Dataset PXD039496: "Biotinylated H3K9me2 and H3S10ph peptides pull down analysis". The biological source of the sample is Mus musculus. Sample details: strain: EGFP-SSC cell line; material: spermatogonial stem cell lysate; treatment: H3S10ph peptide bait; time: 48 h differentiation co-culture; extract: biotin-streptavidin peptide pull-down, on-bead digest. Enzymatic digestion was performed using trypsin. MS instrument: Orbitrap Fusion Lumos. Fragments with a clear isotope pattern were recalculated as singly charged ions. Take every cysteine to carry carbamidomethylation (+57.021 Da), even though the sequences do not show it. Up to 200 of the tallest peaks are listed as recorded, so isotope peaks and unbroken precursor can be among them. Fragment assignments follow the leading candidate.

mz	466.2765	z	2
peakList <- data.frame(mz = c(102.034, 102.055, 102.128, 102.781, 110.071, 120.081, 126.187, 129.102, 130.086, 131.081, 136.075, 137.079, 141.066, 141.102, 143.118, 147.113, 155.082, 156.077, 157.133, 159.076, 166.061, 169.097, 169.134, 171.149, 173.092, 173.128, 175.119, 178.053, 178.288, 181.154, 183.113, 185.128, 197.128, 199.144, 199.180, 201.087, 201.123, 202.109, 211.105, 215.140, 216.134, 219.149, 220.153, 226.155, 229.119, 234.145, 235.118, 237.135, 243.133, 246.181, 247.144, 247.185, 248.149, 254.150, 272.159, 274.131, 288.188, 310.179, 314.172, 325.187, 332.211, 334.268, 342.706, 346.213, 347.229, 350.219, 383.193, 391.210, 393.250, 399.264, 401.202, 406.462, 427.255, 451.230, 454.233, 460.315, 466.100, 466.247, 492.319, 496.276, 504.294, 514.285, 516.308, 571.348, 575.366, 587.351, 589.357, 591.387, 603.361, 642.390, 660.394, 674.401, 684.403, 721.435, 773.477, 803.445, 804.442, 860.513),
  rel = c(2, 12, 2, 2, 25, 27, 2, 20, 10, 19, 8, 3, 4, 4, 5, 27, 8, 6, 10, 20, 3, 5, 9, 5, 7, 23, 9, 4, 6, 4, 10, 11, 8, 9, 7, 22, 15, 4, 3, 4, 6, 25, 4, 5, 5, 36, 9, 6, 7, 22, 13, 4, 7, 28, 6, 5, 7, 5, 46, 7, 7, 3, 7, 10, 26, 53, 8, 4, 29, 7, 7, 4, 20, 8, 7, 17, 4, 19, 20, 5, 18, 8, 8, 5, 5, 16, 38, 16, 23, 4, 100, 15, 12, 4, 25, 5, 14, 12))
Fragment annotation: y6 660.394 | int(LAE) 314.172 | y5 589.357 | y2 234.145 | b3-H2O 254.150 | y1 147.113 | y3 347.229 | y7 773.477 | y1-H2O 129.102 | int(LAEL) 427.255 | b2 159.076 | a2 131.081 | y4 460.315 | y8 860.513 | imm E 102.055 | y1-NH3 130.086 | b5-H2O 454.233 | b4-H2O 325.187 | int(SLAE) 401.202 | b3 272.159 | y2-H2O 216.134 | y5-H2O 571.348 | b2-H2O 141.066
Best candidate: ASLAELISK [99%]
Mods: none
Molecular formula: C41H74N10O14
Precursor error: -0.2 ppm
Bond coverage: 8 of 8
Measured neutral mass: 930.538 Da
Order not shown by the fragments: none